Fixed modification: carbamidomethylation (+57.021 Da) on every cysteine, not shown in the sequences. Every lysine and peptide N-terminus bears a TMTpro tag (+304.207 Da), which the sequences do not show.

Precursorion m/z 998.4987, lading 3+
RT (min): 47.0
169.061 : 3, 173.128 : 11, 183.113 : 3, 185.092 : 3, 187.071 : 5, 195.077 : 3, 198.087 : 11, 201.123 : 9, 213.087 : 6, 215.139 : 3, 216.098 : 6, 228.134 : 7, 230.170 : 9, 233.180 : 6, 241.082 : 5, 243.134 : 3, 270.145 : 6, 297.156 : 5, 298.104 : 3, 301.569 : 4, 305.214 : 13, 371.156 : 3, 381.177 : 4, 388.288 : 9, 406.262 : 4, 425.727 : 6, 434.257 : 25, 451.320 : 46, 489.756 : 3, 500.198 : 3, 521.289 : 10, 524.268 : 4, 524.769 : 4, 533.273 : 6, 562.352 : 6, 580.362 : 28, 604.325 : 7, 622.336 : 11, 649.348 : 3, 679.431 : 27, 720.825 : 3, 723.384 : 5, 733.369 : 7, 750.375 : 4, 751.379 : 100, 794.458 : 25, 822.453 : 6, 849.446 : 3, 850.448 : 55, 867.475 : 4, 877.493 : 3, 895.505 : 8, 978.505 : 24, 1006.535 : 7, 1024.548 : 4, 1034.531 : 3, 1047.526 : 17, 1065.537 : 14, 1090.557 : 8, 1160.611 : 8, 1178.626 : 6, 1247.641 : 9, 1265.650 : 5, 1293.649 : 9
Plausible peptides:
1. ESTEVQSLSLEEGEM[Oxidation]ETDVEK - highly likely, 90%
Monoisotopic mass: 2992.4568 Da; Mass error: +5.8 ppm; Explained intensity: 82%; Bond coverage: 15 of 20; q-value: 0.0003; Residues the ladder does not order: L10-M15
Annotation: y1 at 451.320, y2 at 580.362, y3 at 679.431, y4 at 794.458, y5 at 895.505, y6 at 1024.548, b1 at 434.257, b2 at 521.289, b3 at 622.336, b4 at 751.379, b5 at 850.448, b6 at 978.505, b7 at 1065.537, b8 at 1178.626, b9 at 1265.650, y2-H2O at 562.352, y5-H2O at 877.493, y6-H2O at 1006.535, y9-CH4SO at 1293.649, b3-H2O at 604.325, b4-H2O at 733.369, b7-H2O at 1047.526, b8-H2O at 1160.611, b9-H2O at 1247.641, a1 at 406.262, a4 at 723.384, a5 at 822.453, internal-EG-H2O at 169.061, internal-SL-CO at 173.128, internal-SL-H2O at 183.113, internal-EG at 187.071, internal-QS-H2O at 198.087, internal-SL at 201.123, internal-LE-CO at 215.139, internal-QS at 216.098, internal-VQ at 228.134, internal-LE at 243.134, cleaved tag at 305.214

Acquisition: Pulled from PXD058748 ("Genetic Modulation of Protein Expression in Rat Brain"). The biological source of the sample is Rattus norvegicus. The proteins underwent trypsin digestion. MS/MS on Orbitrap Fusion, fragmentation by HCD.